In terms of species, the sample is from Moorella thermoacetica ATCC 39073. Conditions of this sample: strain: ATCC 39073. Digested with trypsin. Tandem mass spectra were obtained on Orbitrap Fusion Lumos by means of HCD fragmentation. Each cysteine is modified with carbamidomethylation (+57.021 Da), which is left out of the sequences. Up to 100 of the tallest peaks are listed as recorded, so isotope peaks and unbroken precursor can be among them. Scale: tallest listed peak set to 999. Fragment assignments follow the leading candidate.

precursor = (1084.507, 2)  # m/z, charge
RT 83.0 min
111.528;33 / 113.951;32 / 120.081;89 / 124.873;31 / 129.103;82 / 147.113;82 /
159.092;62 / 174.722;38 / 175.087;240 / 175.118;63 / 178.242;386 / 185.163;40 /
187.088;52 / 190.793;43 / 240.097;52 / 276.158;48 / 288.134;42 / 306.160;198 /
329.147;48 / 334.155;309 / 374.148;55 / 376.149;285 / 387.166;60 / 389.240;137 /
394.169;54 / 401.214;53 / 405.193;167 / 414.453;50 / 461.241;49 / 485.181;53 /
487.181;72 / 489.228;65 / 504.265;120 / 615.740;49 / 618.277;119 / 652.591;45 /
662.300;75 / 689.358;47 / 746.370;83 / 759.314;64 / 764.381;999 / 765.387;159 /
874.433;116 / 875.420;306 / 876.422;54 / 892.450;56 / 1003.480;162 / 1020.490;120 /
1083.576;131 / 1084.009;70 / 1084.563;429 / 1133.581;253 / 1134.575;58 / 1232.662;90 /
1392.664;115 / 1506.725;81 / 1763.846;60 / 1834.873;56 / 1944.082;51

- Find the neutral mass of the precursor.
  2166.999 Da, obtained as 2 × (m/z − 1.00728).

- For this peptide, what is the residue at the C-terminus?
  It is lysine (K).

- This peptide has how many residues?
  17 residues long.

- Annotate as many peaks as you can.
  147.113 [y1 +K] | 276.158 [y2 +E] | 389.240 [y3 +L] | 504.265 [y4 +D] | 764.381 [y6 +PY] | 892.450 [y7 +Q] | 1020.490 [y8 +Q] | 1133.581 [y9 +I] | 1232.662 [y10 +V] | 1392.664 [y11 +C] | 1506.725 [y12 +N] | 1763.846 [y14 +EQ] | 1834.873 [y15 +A] | 334.155 [b2 +FW] | 405.193 [b3 +A] | 662.300 [b5 +EQ] | 129.103 [y1-H2O] | 746.370 [y6-H2O] | 874.433 [y7-H2O] | 875.420 [y7-NH3] | 1003.480 [y8-NH3] | 759.314 [b6-NH3] | 306.160 [a2] | 329.147 [internal AEQ] | 374.148 [internal NCV] | 376.149 [internal PYD] | 387.166 [internal WAE] | 618.277 [internal PYDLE] | 120.081 [imm. F] | 159.092 [imm. W] | 765.387 [y6+i] | 876.422 [y7-NH3+i] | 1134.575 [y9+i]

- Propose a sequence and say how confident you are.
  FWAEQNCVIQQPYDLEK
Reliability: confident
Runners-up: none

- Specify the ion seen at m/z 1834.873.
  Identity of m/z 1834.873: y15 - the last 15 residues (AEQNCVIQQPYDLEK), charge 1+.

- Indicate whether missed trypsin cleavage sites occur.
  Zero missed sites.